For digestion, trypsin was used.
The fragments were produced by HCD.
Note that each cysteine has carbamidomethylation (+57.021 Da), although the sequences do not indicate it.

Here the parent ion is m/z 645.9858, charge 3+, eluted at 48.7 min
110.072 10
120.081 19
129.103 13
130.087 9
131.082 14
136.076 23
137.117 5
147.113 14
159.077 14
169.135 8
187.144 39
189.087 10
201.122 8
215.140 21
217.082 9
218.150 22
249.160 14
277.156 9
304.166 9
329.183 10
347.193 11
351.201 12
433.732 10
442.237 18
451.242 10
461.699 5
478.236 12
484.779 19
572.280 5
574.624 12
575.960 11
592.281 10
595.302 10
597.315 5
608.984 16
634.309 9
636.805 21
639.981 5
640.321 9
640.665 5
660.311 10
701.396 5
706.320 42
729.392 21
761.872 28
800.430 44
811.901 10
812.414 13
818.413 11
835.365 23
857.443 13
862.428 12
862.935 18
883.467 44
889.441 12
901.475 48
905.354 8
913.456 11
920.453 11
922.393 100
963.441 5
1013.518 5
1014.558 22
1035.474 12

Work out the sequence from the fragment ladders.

Taking the precursor at m/z 645.9858 with its charge of 3+, we get a neutral mass of 1934.936 Da.

With water plus a proton (19.018) as the starting point, the y ladder from the C-terminus reads:
y1 147.113: +128.095 = K
y2 218.150: +71.037 = A
y3 347.193: +129.043 = E
y4 478.236: +131.043 = M
y5 592.281: +114.045 = N
y6 706.320: +114.039 = N
y7 835.365: +129.045 = E
y8 922.393: +87.028 = S
y9 1035.474: +113.081 = L/I
The last y ion falls 900.47 short of MH+, which corresponds to residues not identified by this step

From the N-terminus, the b series, with one proton (1.007) as its origin:
b2 159.077: +158.070 = perhaps A + S, or G + T (order unknown)
b(n) 729.392: +570.315 = residues not identified by this step
b(n) 800.430: +71.038 = A
b(n) 901.475: +101.045 = T
b(n) 1014.558: +113.083 = L/I

These singly charged ions give only part of the sequence: [gap 158.070][gap 570.315]ATLSENNMEAK. L stands for leucine or isoleucine, which have the same mass.

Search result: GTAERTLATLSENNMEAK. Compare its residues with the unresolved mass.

GT weighs 158.069, for the gap of 158.070.
AERTL weighs 570.313, for the gap of 570.315.
Whole peptide: calculated 1934.937 Da, measured 1934.936.

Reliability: 99%
Peak assignments:
ion	m/z
y1-H2O	129.103
y1-NH3	130.087
a2	131.082
y1	147.113
b2	159.077
internal-TL-CO	187.144
internal-SE-CO	189.087
y2-NH3	201.122
internal-TL	215.140
internal-SE	217.082
y2	218.150
y3-H2O	329.183
y3	347.193
b9-H2O++	442.237
b9++	451.242
y8++	461.699
y4	478.236
y5	592.281
precursor-H2O+++	639.981
precursor-NH3+++	640.321
a7	701.396
y6	706.320
b7	729.392
b8	800.430
y7	835.365
b9-H2O	883.467
y16++	889.441
b9	901.475
y8	922.393
b10	1014.558
y9	1035.474